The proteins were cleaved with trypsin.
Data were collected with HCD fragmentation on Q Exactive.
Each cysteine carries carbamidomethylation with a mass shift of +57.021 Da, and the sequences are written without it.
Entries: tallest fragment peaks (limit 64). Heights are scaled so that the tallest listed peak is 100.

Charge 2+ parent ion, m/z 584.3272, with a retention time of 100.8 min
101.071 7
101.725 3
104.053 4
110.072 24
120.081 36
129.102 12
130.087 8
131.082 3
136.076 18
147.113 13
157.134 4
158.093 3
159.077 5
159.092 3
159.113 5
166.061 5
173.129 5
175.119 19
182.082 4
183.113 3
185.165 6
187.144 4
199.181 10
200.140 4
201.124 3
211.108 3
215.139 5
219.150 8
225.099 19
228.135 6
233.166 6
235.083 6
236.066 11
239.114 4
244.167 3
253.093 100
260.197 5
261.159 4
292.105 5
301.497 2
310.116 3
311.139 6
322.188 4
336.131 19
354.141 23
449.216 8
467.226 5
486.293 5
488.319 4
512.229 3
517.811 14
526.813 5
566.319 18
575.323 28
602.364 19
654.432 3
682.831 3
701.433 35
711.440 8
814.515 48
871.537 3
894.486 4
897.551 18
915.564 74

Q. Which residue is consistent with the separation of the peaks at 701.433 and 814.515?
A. The residue matching the gap of 113.082 is leucine or isoleucine (L/I), residue mass 113.084.

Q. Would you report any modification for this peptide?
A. No modification to report.

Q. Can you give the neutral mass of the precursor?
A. Take the m/z, subtract 1.00728, multiply what remains by 2, and you get 1166.640 Da.

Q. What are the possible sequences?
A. DHTLVNSLIR (prob. 99%)

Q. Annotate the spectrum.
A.
mz,ion
175.12,y1+
488.32,y4+
602.36,y5+
701.43,y6+
814.52,y7+
915.56,y8+
526.81,y9++
253.09,b2+
354.14,b3+
467.23,b4+
158.09,y1-NH3+
897.55,y8-H2O+
517.81,y9-H2O++
235.08,b2-H2O+
336.13,b3-H2O+
449.22,b4-H2O+
225.10,a2+
575.32,parent-H2O++
173.13,int SL-CO
183.11,int SL-H2O
187.14,int TL-CO
201.12,int SL
215.14,int TL
239.11,int HT
110.07,imm H